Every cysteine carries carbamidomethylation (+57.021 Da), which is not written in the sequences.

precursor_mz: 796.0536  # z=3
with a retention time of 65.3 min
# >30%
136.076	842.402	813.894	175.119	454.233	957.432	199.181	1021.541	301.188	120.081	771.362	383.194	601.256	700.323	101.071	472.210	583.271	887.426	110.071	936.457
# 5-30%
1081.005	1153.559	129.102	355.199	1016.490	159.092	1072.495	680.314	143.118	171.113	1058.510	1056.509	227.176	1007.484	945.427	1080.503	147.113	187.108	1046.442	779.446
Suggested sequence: none found

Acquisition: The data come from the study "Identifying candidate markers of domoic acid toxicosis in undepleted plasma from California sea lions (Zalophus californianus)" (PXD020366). The sample is from Zalophus californianus. Recorded for this sample: material: plasma, undepleted. Protease for the digest: trypsin. For these measurements the instrument was Orbitrap Fusion Lumos.